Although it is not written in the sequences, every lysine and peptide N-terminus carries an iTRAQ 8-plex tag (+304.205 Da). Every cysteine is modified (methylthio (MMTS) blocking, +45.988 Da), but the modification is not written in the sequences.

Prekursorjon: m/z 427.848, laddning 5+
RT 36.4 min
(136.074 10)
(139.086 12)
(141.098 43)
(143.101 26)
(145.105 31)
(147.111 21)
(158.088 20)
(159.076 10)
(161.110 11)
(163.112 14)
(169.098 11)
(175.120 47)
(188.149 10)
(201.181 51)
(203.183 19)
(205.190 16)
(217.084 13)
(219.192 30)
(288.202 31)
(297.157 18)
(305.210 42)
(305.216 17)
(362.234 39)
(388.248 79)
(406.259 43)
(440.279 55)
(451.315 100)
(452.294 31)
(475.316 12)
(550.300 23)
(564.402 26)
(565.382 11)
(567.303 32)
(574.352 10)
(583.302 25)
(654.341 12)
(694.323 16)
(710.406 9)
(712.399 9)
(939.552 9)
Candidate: HRRGQETVSSELK - moderate
Observed mass: 2134.204 Da
What each peak is:
451.32: y1
564.40: y2
406.26: b4²⁺
939.55: b5
654.34: y9-NH3²⁺
305.21: whole tag

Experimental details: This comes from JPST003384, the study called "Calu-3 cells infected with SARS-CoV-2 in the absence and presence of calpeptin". Source organism: Homo sapiens. Proteins were cut into peptides with trypsin. Instrument used: TripleTOF 5600.